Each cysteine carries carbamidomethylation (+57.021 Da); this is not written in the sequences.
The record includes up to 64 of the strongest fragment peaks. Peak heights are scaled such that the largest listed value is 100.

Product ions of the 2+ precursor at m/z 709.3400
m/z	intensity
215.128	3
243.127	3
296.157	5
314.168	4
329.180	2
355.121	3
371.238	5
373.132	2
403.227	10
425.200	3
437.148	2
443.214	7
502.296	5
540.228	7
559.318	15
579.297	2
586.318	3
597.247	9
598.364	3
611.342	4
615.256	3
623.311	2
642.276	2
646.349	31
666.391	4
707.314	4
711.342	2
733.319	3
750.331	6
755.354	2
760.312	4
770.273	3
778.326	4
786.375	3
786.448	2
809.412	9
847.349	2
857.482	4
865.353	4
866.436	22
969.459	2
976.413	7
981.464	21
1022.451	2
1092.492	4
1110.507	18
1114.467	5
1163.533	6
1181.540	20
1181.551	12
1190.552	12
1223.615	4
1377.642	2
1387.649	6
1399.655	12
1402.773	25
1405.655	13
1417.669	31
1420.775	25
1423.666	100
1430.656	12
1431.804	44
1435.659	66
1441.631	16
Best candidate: VQTLNEQDWER 90%
Formula: C60H92N18O22; Theoretical neutral mass: 1416.6634 Da; Error: +1.5 ppm; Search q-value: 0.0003; From protein: Liprin-alpha 1 (Ppfia1, B8QI33); Protein positions: 594-604; Protein's organism: Mus musculus
Assignments:
215.128	3	n/a
243.127	3	n/a
296.157	5	n/a
314.168	4	n/a
329.180	2	b3
355.121	3	n/a
371.238	5	n/a
373.132	2	n/a
403.227	10	n/a
425.200	3	n/a
437.148	2	n/a
443.214	7	n/a
502.296	5	n/a
540.228	7	n/a
559.318	15	n/a
579.297	2	n/a
586.318	3	n/a
597.247	9	n/a
598.364	3	n/a
611.342	4	n/a
615.256	3	n/a
623.311	2	n/a
642.276	2	n/a
646.349	31	n/a
666.391	4	n/a
707.314	4	n/a
711.342	2	n/a
733.319	3	y5
750.331	6	n/a
755.354	2	n/a
760.312	4	n/a
770.273	3	n/a
778.326	4	n/a
786.375	3	n/a
786.448	2	n/a
809.412	9	n/a
847.349	2	n/a
857.482	4	n/a
865.353	4	n/a
866.436	22	n/a
969.459	2	n/a
976.413	7	y7
981.464	21	n/a
1022.451	2	n/a
1092.492	4	n/a
1110.507	18	n/a
1114.467	5	n/a
1163.533	6	n/a
1181.540	20	n/a
1181.551	12	n/a
1190.552	12	y9
1223.615	4	n/a
1377.642	2	n/a
1387.649	6	n/a
1399.655	12	n/a
1402.773	25	n/a
1405.655	13	n/a
1417.669	31	precursor
1420.775	25	n/a
1423.666	100	n/a
1430.656	12	n/a
1431.804	44	n/a
1435.659	66	n/a
1441.631	16	n/a

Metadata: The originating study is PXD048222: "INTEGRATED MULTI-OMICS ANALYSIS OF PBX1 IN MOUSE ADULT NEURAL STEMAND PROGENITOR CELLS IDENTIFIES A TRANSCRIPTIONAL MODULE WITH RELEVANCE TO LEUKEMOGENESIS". This sample is of Mus musculus origin. Proteins were subjected to digestion with trypsin. Acquisition instrument: timsTOF Pro 2. The software merged each recognised isotope cluster into one peak at charge 1.